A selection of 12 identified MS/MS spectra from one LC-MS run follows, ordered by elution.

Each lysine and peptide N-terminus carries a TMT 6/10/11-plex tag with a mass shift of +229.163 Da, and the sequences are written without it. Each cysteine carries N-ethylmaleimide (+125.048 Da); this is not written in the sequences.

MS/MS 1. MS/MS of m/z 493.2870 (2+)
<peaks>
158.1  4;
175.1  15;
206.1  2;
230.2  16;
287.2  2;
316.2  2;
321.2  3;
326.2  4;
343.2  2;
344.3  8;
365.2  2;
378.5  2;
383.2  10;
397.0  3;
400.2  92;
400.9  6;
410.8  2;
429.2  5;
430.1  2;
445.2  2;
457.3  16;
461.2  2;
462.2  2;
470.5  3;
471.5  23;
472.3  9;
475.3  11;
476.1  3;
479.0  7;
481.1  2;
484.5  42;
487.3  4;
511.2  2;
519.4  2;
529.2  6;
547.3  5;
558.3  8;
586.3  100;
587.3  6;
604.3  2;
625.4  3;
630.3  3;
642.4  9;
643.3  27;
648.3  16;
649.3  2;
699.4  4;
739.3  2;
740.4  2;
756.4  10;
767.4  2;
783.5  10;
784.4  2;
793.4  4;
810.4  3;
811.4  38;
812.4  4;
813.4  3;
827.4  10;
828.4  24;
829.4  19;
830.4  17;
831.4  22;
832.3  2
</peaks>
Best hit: NLEGPAR - near certain
Chemical formula: C39[13C]4H73N12[15N]O13
Matched intensity: 62%
Backbone bonds with an ion: 6 of 6
Residues the ladder does not order: none
Fragment annotation:
y1 175.1
y3 343.2
y4 400.2
y5 529.2
y6 642.4
b1 344.3
b2 457.3
b3 586.3
b4 643.3
b5 740.4
b6 811.4
y1-NH3 158.1
y3-NH3 326.2
y4-NH3 383.2
b6-H2O 793.4
a1 316.2
a2 429.2
a3 558.3
a6 783.5
parent-H2O++ 484.5
b3 M+1 587.3
b6 M+1 812.4

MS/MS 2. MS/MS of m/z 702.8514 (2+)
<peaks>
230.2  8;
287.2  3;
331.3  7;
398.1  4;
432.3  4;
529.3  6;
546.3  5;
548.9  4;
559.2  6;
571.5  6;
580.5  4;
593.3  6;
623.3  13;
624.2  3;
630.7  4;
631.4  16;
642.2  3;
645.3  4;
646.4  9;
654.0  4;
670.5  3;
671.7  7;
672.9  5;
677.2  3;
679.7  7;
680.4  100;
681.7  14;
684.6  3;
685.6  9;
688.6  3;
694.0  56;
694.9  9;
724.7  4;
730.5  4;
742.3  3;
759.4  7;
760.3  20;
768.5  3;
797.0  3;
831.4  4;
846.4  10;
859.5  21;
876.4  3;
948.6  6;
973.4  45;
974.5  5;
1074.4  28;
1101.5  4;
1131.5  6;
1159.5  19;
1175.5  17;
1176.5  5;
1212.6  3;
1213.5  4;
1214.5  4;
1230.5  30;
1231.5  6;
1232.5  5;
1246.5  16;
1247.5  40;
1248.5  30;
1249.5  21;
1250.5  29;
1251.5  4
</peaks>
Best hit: TCSNVNWAR - near certain
Chemical formula: C57[13C]4H94N17[15N]O18S
Matched intensity: 41%
Backbone bonds with an ion: 8 of 8
Residues the ladder does not order: none
Fragment annotation:
y3 432.3
y4 546.3
y5 645.3
y6 759.4
y7 846.4
y8 1074.4
b1 331.3
b2 559.2
b3 646.4
b4 760.3
b5 859.5
b6 973.4
b7 1159.5
b8 1230.5
b8-H2O 1212.6
b8-NH3 1213.5
a5 831.4
a7 1131.5
parent-H2O++ 694.0
b6 M+1 974.5
b8-NH3 M+1 1214.5
b8 M+1 1231.5

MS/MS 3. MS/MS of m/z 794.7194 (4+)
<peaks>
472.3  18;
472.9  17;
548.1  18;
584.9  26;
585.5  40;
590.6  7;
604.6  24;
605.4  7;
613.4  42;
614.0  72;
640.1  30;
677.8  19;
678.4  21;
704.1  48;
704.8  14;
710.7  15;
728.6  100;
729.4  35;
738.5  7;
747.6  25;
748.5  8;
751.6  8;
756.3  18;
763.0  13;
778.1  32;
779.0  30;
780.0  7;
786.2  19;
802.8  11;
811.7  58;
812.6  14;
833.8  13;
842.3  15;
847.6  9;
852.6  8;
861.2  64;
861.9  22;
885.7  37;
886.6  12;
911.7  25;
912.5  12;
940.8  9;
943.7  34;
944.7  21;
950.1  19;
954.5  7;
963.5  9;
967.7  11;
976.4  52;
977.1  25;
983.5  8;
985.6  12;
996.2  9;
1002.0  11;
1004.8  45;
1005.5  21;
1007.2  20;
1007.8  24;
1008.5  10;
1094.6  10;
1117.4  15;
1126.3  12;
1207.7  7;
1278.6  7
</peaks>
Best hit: SPRPTSAPAIAQSQVTEGPGAPIKK - very likely
Chemical formula: C132[13C]12H242N35[15N]3O41
Matched intensity: 50%
Backbone bonds with an ion: 11 of 24
Residues the ladder does not order: S1-A9, P19-A21, P22-K25
Fragment annotation:
y4 943.7
y8++ 613.4
y10++ 728.6
y11++ 778.1
y12++ 842.3
y13++ 885.7
b9 1094.6
b9++ 548.1
b10 1207.7
b11 1278.6
b11++ 640.1
b12++ 704.1
b13++ 747.6
b14++ 811.7
b15++ 861.2
b16++ 911.7
b17++ 976.4
b18++ 1004.8
b8-H2O 1005.5
b13-H2O++ 738.5
b21++ or y18-NH3++ 1117.4
y4 M+1 944.7

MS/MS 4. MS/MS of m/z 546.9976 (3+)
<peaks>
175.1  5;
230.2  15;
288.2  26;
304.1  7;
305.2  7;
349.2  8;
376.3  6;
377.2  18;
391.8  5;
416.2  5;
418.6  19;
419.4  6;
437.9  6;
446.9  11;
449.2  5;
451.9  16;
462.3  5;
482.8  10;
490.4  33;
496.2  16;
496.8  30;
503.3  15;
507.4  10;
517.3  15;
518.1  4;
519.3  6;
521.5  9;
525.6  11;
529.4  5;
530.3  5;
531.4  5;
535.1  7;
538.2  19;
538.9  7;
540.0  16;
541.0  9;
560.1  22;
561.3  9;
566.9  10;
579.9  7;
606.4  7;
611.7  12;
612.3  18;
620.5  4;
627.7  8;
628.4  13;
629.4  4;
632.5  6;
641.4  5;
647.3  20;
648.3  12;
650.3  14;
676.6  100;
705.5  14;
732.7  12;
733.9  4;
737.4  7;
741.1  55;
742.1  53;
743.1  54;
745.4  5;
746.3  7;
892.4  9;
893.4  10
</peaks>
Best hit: WKEMVMK - very likely
Chemical formula: C67[13C]12H130N13[15N]3O16S2
Matched intensity: 15%
Backbone bonds with an ion: 5 of 6
Residues the ladder does not order: K2-E3
Fragment annotation:
y1 376.3
y2 507.4
y3 606.4
y4 737.4
y6++ 612.3
b1 416.2
b3++ 451.9
b4++ 517.3
b5++ 566.9
b6++ 632.5
y2-NH3 490.4

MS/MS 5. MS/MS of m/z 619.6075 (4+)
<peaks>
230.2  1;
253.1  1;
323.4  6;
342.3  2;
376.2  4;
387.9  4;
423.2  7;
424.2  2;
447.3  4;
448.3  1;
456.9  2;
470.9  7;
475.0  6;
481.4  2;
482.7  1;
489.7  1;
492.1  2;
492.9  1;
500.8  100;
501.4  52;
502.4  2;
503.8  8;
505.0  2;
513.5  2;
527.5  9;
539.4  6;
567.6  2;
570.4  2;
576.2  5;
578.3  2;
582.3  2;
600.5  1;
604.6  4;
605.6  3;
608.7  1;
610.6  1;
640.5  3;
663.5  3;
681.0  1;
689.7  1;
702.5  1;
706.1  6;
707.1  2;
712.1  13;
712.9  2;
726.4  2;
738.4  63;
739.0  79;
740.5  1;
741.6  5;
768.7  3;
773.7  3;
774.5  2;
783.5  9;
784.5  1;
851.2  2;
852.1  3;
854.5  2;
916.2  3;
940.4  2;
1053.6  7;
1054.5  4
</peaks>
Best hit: RAPEQELPPLDPEEIRK - near certain
Chemical formula: C104[13C]8H185N27[15N]2O33
Matched intensity: 50%
Backbone bonds with an ion: 7 of 16
Residues the ladder does not order: R1-E6, P9-D11, P12-E13, I15-R16
Fragment annotation:
y1 376.2
y3++ 323.4
y4++ 387.9
y6++ 500.8
y9++ 663.5
y10++ 712.1
y11++ 768.7
b6++ 470.9
b7 1053.6
b7++ 527.5
b8++ 576.2
b11++ 738.4
b14++ 916.2
a5 783.5
b7 M+1 1054.5

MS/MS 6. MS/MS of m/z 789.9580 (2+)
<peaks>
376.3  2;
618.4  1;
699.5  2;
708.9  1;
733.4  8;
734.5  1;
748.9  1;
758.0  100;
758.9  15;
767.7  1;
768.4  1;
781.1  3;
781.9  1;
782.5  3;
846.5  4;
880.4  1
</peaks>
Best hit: GSMIDM(ox)PLLK - very likely
Chemical formula: C64[13C]8H125N13[15N]2O19S2
Matched intensity: 15%
Backbone bonds with an ion: 4 of 9
Residues the ladder does not order: G1-I4, P7-L9
Fragment annotation:
y1 376.3
y4 699.5
y5 846.5
b4 618.4
b5 733.4
b6 880.4
parent-H2O++ 781.1
b5 M+1 734.5

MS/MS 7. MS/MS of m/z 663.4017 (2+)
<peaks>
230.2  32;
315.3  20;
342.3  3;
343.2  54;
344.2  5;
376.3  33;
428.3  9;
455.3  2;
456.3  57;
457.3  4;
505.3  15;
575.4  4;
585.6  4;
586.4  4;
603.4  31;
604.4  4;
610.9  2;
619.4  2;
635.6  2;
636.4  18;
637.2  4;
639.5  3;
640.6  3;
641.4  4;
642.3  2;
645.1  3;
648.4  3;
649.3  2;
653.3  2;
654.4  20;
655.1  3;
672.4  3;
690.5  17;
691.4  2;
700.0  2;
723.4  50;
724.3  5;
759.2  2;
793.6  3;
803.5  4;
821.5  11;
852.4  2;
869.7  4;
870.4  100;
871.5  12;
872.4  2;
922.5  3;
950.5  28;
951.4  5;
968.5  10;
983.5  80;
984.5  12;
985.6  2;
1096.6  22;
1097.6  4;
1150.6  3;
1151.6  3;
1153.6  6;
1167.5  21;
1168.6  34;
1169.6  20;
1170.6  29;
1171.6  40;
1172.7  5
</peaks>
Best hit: LIFSMEK - near certain
Chemical formula: C56[13C]8H106N10[15N]2O15S
Matched intensity: 67%
Backbone bonds with an ion: 6 of 6
Residues the ladder does not order: none
Fragment annotation:
y1 376.3
y2 505.3
y3 636.4
y4 723.4
y5 870.4
y6 983.5
b1 343.2
b2 456.3
b3 603.4
b4 690.5
b5 821.5
b6 950.5
y5-H2O 852.4
b4-H2O 672.4
b5-H2O 803.5
a1 315.3
a2 428.3
a3 575.4
a6 922.5
parent-H2O++ 654.4
b2 M+1 457.3
b3 M+1 604.4
y3 M+1 637.2
b4 M+1 691.4
y4 M+1 724.3
y5 M+1 871.5
b6 M+1 951.4
y6 M+1 984.5

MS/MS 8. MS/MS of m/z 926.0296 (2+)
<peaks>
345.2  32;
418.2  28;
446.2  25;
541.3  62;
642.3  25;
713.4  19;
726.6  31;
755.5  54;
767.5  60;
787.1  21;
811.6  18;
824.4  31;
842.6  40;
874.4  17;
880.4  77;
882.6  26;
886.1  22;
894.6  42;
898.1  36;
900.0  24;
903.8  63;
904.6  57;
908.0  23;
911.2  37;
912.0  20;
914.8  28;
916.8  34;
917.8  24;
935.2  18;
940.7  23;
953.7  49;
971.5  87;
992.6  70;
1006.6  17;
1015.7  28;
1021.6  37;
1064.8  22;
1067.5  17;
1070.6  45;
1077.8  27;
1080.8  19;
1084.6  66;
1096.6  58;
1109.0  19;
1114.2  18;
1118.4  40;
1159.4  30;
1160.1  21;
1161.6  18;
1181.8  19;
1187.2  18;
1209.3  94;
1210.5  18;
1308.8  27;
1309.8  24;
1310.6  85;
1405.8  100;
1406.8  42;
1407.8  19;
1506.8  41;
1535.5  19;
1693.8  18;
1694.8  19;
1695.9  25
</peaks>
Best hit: DTPVLSELPEPVVAR - near certain
Chemical formula: C80[13C]4H140N19[15N]O26
Matched intensity: 45%
Backbone bonds with an ion: 10 of 14
Residues the ladder does not order: P9-E10, V12-R15
Fragment annotation:
y5 541.3
y7 767.5
y8 880.4
y10 1096.6
y12 1308.8
y13 1405.8
y14 1506.8
b2 446.2
b4 642.3
b5 755.5
b6 842.6
b7 971.5
b8 1084.6
b10 1310.6
b11 1407.8
b6-H2O 824.4
a2 418.2
y3 or b1 345.2
parent-H2O++ 916.8
y12 M+1 1309.8
y13 M+1 1406.8

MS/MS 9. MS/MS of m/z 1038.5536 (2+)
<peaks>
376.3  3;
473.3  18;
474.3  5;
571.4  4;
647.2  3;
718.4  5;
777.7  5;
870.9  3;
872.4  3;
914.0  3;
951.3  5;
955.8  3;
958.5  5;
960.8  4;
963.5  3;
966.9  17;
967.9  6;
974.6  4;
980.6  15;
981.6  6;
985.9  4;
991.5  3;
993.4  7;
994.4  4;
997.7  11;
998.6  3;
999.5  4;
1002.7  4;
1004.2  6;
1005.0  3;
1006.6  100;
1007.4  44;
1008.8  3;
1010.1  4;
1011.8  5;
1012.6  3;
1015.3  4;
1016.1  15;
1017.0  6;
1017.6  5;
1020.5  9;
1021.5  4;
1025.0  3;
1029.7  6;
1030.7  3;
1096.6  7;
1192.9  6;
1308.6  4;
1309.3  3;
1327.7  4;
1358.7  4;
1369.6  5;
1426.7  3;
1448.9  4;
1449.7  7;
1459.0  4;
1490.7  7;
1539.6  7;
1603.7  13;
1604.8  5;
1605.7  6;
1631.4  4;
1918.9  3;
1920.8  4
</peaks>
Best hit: QNVFFDM(ox)EAYLPK - very likely
Chemical formula: C91[13C]8H148N18[15N]2O26S
Matched intensity: 20%
Backbone bonds with an ion: 7 of 12
Residues the ladder does not order: Q1-V3, F5-D6, M7-A9
Fragment annotation:
y1 376.3
y2 473.3
y7 1096.6
y9 1358.7
b3 571.4
b4 718.4
b6 980.6
b9 1327.7
b10 1490.7
b11 1603.7
b6-NH3 963.5
parent-H2O++ 1029.7
y2 M+1 474.3
b6 M+1 981.6

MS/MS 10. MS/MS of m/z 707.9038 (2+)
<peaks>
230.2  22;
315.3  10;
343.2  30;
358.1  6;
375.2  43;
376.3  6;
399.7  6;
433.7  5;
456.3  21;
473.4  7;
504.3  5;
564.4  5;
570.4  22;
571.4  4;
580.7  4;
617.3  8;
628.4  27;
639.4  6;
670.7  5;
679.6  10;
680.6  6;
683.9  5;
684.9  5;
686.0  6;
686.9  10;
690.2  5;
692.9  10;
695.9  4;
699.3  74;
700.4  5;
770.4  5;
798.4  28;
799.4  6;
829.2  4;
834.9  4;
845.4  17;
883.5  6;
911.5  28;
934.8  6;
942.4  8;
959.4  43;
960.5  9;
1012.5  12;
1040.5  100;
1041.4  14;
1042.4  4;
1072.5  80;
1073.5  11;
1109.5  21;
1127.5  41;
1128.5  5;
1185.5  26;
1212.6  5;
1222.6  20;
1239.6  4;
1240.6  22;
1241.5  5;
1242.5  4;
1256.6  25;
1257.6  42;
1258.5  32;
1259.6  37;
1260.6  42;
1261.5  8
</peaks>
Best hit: LLNCLESLR - near certain
Chemical formula: C59[13C]4H108N15[15N]O18S
Matched intensity: 64%
Backbone bonds with an ion: 8 of 8
Residues the ladder does not order: none
Fragment annotation:
y3 375.2
y4 504.3
y5 617.3
y6 845.4
y7 959.4
y8 1072.5
b1 343.2
b2 456.3
b3 570.4
b4 798.4
b5 911.5
b6 1040.5
b7 1127.5
b8 1240.6
y3-NH3 358.1
y7-NH3 942.4
b7-H2O 1109.5
b8-H2O 1222.6
a1 315.3
a4 770.4
a5 883.5
a6 1012.5
a8 1212.6
parent-H2O++ 699.3
y3 M+1 376.3
b3 M+1 571.4
b4 M+1 799.4
y7 M+1 960.5
b6 M+1 1041.4
y8 M+1 1073.5
b7 M+1 1128.5
b8 M+1 1241.5

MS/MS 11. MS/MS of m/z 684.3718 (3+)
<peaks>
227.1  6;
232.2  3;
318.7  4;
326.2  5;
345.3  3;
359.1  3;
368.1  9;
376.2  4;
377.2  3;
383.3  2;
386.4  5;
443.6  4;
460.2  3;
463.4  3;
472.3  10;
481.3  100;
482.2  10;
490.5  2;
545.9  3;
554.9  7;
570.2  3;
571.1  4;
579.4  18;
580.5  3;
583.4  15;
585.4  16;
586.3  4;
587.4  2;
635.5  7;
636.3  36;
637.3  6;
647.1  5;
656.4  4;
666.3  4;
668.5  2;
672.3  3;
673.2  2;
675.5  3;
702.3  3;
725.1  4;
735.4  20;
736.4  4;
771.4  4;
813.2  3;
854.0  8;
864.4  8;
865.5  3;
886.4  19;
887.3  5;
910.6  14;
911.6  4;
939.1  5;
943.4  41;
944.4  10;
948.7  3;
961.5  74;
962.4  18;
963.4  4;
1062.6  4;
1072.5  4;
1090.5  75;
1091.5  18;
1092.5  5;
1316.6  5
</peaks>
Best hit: LEIWDGFPEVGPHIGR - near certain
Chemical formula: C93[13C]4H144N23[15N]O25
Matched intensity: 84%
Backbone bonds with an ion: 13 of 15
Residues the ladder does not order: L1-I3
Fragment annotation:
y2 232.2
y3 345.3
y4 482.2
y5 579.4
y6 636.3
y6++ 318.7
y7 735.4
y7++ 368.1
y8 864.4
y9 961.5
y9++ 481.3
y10++ 554.9
y11++ 583.4
b3 585.4
b4 771.4
b5 886.4
b6 943.4
b7 1090.5
b9 1316.6
b13++ 854.0
b14++ 910.6
b15++ 939.1
b7-H2O 1072.5
a7 1062.6
b2 or y9-H2O++ 472.3
y5 M+1 580.5
b3 M+1 586.3
y6 M+1 637.3
y7 M+1 736.4
y8 M+1 865.5
b5 M+1 887.3
b6 M+1 944.4
y9 M+1 962.4
b7 M+1 1091.5

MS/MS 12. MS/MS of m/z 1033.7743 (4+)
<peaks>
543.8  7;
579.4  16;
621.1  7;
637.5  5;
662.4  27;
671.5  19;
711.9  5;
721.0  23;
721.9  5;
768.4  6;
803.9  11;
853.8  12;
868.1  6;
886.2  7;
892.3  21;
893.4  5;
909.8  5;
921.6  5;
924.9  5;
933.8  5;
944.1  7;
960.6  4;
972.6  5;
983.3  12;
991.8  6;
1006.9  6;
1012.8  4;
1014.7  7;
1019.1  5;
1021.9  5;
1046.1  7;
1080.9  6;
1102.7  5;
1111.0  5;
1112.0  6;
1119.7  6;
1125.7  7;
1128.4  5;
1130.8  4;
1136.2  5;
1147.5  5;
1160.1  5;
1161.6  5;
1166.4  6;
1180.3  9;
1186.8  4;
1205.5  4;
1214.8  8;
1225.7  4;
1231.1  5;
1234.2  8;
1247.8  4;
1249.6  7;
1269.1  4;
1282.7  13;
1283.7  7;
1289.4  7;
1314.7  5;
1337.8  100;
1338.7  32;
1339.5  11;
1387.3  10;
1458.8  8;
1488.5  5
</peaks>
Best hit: MLHFQEAATTVPPMCLLPNSHYEQVMTAFGGK - very likely
Chemical formula: C180[13C]8H289N43[15N]2O51S4
Matched intensity: 38%
Backbone bonds with an ion: 4 of 31
Residues the ladder does not order: M1-A8, P12-A28, F29-K32
Fragment annotation:
y4 637.5
y21++ 1337.8
y22++ 1387.3
b8++ 579.4
b11 1458.8
y20-H2O+++ 853.8
b10-H2O++ 671.5
b11-H2O++ 721.0
b23-H2O+++ 983.3
y21+++ or b14++ 892.3

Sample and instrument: The sample derives from Mus musculus. Digest: trypsin. Note that the data were acquired on LTQ Orbitrap Velos with CID fragmentation. Expect fragment mass errors of up to 0.5 m/z.